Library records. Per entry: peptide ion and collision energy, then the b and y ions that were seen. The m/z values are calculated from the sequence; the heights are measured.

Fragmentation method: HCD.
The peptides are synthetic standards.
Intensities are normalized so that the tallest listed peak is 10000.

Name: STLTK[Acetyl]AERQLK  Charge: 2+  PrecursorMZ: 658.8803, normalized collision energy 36
147.1128(2800) (y1)
189.0870(3701) (b2)
260.1969(1200) (y2)
302.1711(600) (b3)
388.2554(500) (y3)
403.2187(1000) (b4)
457.7745(1400) (y7 2+)
465.2562(400) (b8 2+)
508.2984(3899) (y8 2+)
529.2855(100) (b9 2+)
544.3566(2800) (y4)
564.8404(3000) (y9 2+)
573.3243(100) (b5)
615.3643(1100) (y10 2+)
673.3992(2900) (y5)
744.4363(8701) (y6)
914.5418(6899) (y7)
929.5051(1400) (b8)
1015.5895(10000) (y8)
1057.5636(1801) (b9)
1128.6736(3201) (y9)
1170.6477(1000) (b10)

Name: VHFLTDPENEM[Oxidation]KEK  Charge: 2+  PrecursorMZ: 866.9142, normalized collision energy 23
237.1346(6299) (b2)
384.2030(4500) (b3)
497.2871(2700) (b4)
551.2858(600) (y4)
598.3348(1100) (b5)
713.3617(9102) (b6)
748.8505(4800) (y12 2+)
793.8614(2300) (b13 2+)
794.3713(1899) (y6)
817.3799(2400) (y13 2+)
1020.4666(10000) (y8)
1135.4935(2200) (y9)
1236.5413(2900) (y10)
1349.6254(2000) (y11)
1496.6937(3501) (y12)

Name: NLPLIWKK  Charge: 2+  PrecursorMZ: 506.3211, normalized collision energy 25
147.1128(200) (y1)
228.1343(2700) (b2)
325.1870(100) (b3)
392.7576(4700) (y6 2+)
449.2997(400) (y7 2+)
461.2871(300) (y3)
551.3552(100) (b5)
574.3712(300) (y4)
687.4552(200) (y5)
784.5080(10000) (y6)

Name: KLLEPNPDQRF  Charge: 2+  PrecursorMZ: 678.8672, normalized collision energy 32
242.1863(600) (b2)
322.1874(200) (y2)
355.2704(700) (b3)
437.2143(500) (y7 2+)
450.2459(4900) (y3)
484.3130(1400) (b4)
596.3276(100) (b10 2+)
662.3256(1400) (y5)
695.4086(200) (b6)
776.3686(400) (y6)
873.4213(10000) (y7)
907.4883(1000) (b8)
1002.4639(2100) (y8)
1115.5480(3501) (y9)
1228.6321(1500) (y10)

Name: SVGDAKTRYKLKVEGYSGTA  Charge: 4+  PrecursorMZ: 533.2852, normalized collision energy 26
187.1077(4146) (b2)
191.1026(2439) (y2)
599.3282(975) (b16 3+)
610.3433(244) (b11 2+)
628.3389(1464) (b17 3+)
647.3461(9023) (b18 3+)
648.6777(1219) (y18 3+)
681.0286(10000) (b19 3+)
681.7005(7803) (y19 3+)
970.5154(244) (b18 2+)

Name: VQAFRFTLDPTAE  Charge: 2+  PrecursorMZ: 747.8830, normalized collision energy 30
148.0604(2000) (y1)
219.0975(3201) (y2)
228.1343(3000) (b2)
299.1714(1000) (b3)
320.1452(700) (y3)
417.1980(5601) (y4)
425.7321(200) (b7 2+)
532.2249(900) (y5)
539.7877(1200) (b9 2+)
588.3140(300) (b10 2+)
602.3409(800) (b5)
638.8379(500) (b11 2+)
674.3564(400) (b12 2+)
749.4093(300) (b6)
850.4570(800) (b7)
963.5411(2200) (b8)
1049.5262(500) (y9)
1078.5680(10000) (b9)
1196.5946(400) (y10)
1267.6317(1300) (y11)
1276.6685(1000) (b11)

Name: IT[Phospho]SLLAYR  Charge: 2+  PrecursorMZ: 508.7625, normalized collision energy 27
175.1190(900) (y1)
261.6554(200) (y4 2+)
295.1053(2200) (b2)
318.1974(300) (y5 2+)
338.1823(1700) (y2)
382.1374(400) (b3)
409.2194(6001) (y3)
495.2214(500) (b4)
522.3035(7500) (y4)
635.3875(3301) (y5)
722.4196(10000) (y6)
903.4335(1600) (y7)

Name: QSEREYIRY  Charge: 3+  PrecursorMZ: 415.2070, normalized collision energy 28
182.0812(1666) (y1)
338.1823(3667) (y2)
450.2403(4666) (y6 2+)
451.2664(10000) (y3)
514.7616(4333) (y7 2+)
531.7700(667) (b8 2+)
558.2776(9668) (y8 2+)
743.3723(1333) (y5)

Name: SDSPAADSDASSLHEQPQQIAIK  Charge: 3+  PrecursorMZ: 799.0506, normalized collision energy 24
147.1128(625) (y1)
203.0663(3126) (b2)
260.1969(625) (y2)
290.0983(2189) (b3)
331.2340(625) (y3)
387.1510(625) (b4)
458.1881(1563) (b5)
529.2253(1563) (b6)
596.3276(625) (y10 2+)
644.2522(625) (b7)
696.3857(312) (y12 2+)
731.2842(312) (b8)
739.9017(938) (y13 2+)
775.4203(1563) (y14 2+)
797.4880(1875) (y7)
832.9338(1563) (y15 2+)
876.4498(4377) (y16 2+)
925.5466(625) (y8)
933.9633(10000) (y17 2+)
969.4818(9692) (y18 2+)
1005.0004(6253) (y19 2+)
1053.5267(8440) (y20 2+)
1097.0427(1563) (y21 2+)
1191.6481(625) (y10)

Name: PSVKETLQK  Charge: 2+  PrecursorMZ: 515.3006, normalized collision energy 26
147.1128(6860) (y1)
185.0921(5581) (b2)
275.1714(2325) (y2)
284.1605(2908) (b3)
373.7240(233) (y6 2+)
378.2185(233) (b7 2+)
388.2554(1047) (y3)
412.2554(1744) (b4)
423.2582(3140) (y7 2+)
442.2478(2325) (b8 2+)
466.7742(10000) (y8 2+)
489.3031(2908) (y4)
541.2980(2209) (b5)
618.3457(5933) (y5)
642.3457(1511) (b6)
746.4407(8140) (y6)
755.4298(4419) (b7)
845.5091(7559) (y7)
883.4883(7095) (b8)
932.5411(6279) (y8)

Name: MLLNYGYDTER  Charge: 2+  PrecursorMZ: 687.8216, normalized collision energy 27
175.1190(600) (y1)
245.1318(7598) (b2)
304.1616(200) (y2)
358.2159(1500) (b3)
405.2092(1300) (y3)
452.1958(300) (y7 2+)
472.2588(900) (b4)
509.2173(200) (y8 2+)
520.2361(1200) (y4)
565.7593(800) (y9 2+)
622.3013(200) (y10 2+)
635.3221(800) (b5)
683.2995(1700) (y5)
740.3210(9600) (y6)
903.3843(6802) (y7)
1017.4272(10000) (y8)
1130.5112(8301) (y9)
1243.5953(700) (y10)

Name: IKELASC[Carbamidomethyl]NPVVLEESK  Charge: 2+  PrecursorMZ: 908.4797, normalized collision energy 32
147.1128(1406) (y1)
234.1448(5625) (y2)
242.1863(4062) (b2)
363.1874(3125) (y3)
371.2289(7969) (b3)
484.3130(1250) (b4)
492.2300(5000) (y4)
555.3501(2656) (b5)
605.3141(9375) (y5)
606.3263(1875) (b11 2+)
642.3821(781) (b6)
704.3825(6250) (y6)
851.9376(4062) (y15 2+)
900.5037(9062) (y8)
916.4557(2500) (b8)
1014.5466(2969) (y9)
1112.5769(1562) (b10)
1174.5773(3594) (y10)
1211.6453(2969) (b11)
1261.6093(10000) (y11)
1324.7294(938) (b12)
1332.6464(7031) (y12)
1445.7305(4375) (y13)
1574.7731(4844) (y14)

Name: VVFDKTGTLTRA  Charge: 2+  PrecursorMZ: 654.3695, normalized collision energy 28
199.1441(3333) (b2)
424.2534(1333) (y8 2+)
461.2395(667) (b4)
481.7669(1333) (y9 2+)
555.3011(10000) (y10 2+)
604.8353(2000) (y11 2+)
618.3569(2666) (y6)
690.3821(667) (b6)
719.4046(4666) (y7)
847.4996(1333) (y8)
962.5266(2000) (y9)
1109.5950(3333) (y10)